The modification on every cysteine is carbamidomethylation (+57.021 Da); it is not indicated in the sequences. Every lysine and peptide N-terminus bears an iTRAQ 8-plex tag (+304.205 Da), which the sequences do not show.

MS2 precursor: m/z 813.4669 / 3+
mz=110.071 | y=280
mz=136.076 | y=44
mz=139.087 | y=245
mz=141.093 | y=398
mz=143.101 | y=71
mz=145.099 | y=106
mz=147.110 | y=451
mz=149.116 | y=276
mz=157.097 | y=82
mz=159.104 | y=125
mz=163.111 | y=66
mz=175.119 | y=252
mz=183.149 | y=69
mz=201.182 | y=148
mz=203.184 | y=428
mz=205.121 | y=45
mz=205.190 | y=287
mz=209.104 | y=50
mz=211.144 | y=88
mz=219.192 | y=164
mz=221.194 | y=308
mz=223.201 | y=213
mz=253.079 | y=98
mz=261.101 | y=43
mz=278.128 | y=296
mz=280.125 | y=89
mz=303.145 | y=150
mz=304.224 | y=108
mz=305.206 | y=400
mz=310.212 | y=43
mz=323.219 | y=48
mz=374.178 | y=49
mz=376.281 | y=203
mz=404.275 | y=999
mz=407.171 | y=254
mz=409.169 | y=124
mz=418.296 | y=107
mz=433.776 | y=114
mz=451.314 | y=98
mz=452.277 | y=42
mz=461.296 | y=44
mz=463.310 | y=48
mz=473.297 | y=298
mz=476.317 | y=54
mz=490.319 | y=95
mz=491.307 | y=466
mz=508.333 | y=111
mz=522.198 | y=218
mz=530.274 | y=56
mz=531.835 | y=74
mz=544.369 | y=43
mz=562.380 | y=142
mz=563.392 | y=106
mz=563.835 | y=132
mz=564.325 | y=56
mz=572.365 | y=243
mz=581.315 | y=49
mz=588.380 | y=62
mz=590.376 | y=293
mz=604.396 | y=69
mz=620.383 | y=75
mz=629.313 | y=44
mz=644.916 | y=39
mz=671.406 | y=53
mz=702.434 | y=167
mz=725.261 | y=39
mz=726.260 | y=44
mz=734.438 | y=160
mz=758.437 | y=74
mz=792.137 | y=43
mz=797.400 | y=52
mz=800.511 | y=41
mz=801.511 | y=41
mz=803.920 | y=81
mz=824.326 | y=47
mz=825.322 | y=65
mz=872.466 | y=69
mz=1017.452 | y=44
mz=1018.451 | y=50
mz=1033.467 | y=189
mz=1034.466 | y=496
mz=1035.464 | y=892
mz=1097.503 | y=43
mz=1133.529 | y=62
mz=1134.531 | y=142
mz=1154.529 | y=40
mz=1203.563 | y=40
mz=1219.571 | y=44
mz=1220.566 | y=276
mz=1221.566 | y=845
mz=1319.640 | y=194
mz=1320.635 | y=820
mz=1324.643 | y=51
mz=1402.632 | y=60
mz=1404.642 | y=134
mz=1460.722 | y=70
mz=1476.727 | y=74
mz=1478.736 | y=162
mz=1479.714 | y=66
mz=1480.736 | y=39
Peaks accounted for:
451.314 → y1 +K
508.333 → y2 +G
671.406 → y3 +Y
758.437 → y4 +S
872.466 → y5 +N
433.776 → b2++ +KE
490.319 → b3++ +I
563.835 → b4++ +M[Oxidation]
620.383 → b5++ +L
734.438 → b7++ +LD
491.307 → y2-NH3
792.137 → parent-CH4SO+++
136.076 → Imm-Y
Proposed sequence: KEIM[Oxidation]LLDVNSYGK, probable
PTMs: oxidation on M4
Elemental formula: C88[13C]21H184N25[15N]3O31S
Mass error: -9.4 ppm
Bonds covered: 10 of 12
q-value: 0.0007
Termini: one end was not made by the enzyme

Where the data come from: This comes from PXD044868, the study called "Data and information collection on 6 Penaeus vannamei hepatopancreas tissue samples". The biological source of the sample is Penaeus vannamei. The sample: material: hepatopancreas; treatment: white spot syndrome virus infection; time: 12 h post infection. The proteins underwent trypsin digestion. The peptides were measured on Q Exactive HF.